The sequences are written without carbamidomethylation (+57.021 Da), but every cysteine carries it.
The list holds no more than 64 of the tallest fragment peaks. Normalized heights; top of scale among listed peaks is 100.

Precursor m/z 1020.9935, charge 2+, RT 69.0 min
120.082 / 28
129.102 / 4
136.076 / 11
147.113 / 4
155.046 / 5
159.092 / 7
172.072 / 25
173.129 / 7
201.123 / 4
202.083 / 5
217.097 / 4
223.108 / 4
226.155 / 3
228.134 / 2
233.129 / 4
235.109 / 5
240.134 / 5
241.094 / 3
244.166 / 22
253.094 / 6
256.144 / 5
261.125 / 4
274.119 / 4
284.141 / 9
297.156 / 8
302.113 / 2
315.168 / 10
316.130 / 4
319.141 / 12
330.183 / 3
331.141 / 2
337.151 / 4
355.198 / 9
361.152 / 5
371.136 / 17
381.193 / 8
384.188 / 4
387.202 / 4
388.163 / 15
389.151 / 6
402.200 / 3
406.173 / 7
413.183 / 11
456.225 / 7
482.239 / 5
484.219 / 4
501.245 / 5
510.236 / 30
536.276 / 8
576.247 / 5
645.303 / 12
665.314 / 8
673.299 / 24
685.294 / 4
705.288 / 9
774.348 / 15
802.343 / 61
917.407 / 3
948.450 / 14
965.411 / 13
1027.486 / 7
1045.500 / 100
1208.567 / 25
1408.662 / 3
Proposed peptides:
1) GNFSINSIYPPWEYEPK | very strong, 99%
PTMs: none | Elemental formula: C97H133N21O28 | Calculated monoisotopic mass: 2039.9629 Da | Bond coverage: 10 of 16 | Neutral mass: 2039.972 Da | Residues the ladder does not order: G1-N2, I5-I8, P11-W12, Y14-E15
What each peak is:
120.082 / 28 [F immonium]
129.102 / 4 [y1-H2O]
136.076 / 11 [Y immonium]
147.113 / 4 [y1]
155.046 / 5 [b2-NH3]
159.092 / 7 [W immonium]
172.072 / 25 [b2]
173.129 / 7 [SI-CO internal]
201.123 / 4 [SI internal]
202.083 / 5 [NS internal]
217.097 / 4 [FS-H2O internal]
223.108 / 4 [unknown]
226.155 / 3 [y2-H2O]
228.134 / 2 [IN internal]
233.129 / 4 [YP-CO internal]
235.109 / 5 [FS internal]
240.134 / 5 [unknown]
241.094 / 3 [unknown]
244.166 / 22 [y2]
253.094 / 6 [unknown]
256.144 / 5 [PW-CO internal]
261.125 / 4 [YP internal]
274.119 / 4 [unknown]
284.141 / 9 [PW internal]
297.156 / 8 [SIN-H2O internal]
302.113 / 2 [b3-NH3]
315.168 / 10 [SIN internal]
316.130 / 4 [WE internal]
319.141 / 12 [b3]
330.183 / 3 [unknown]
331.141 / 2 [unknown]
337.151 / 4 [unknown]
355.198 / 9 [y3-H2O]
361.152 / 5 [unknown]
371.136 / 17 [unknown]
381.193 / 8 [PPW internal]
384.188 / 4 [unknown]
387.202 / 4 [unknown]
388.163 / 15 [b4-H2O]
389.151 / 6 [b4-NH3]
402.200 / 3 [SINS internal]
406.173 / 7 [b4]
413.183 / 11 [PWE internal]
456.225 / 7 [unknown]
482.239 / 5 [unknown]
484.219 / 4 [unknown]
501.245 / 5 [b5-H2O]
510.236 / 30 [PPWE internal]
536.276 / 8 [y4]
576.247 / 5 [PWEY internal]
645.303 / 12 [unknown]
665.314 / 8 [y5]
673.299 / 24 [PPWEY internal]
685.294 / 4 [unknown]
705.288 / 9 [PWEYE internal]
774.348 / 15 [unknown]
802.343 / 61 [PPWEYE internal]
917.407 / 3 [unknown]
948.450 / 14 [y7]
965.411 / 13 [unknown]
1027.486 / 7 [y8-H2O]
1045.500 / 100 [y8]
1208.567 / 25 [y9]
1408.662 / 3 [unknown]

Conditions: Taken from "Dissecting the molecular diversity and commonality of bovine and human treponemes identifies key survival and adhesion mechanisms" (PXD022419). Experimental condition: material: cell pellet. Digestion of the proteins employed trypsin. Mass spectrometer used: Q Exactive.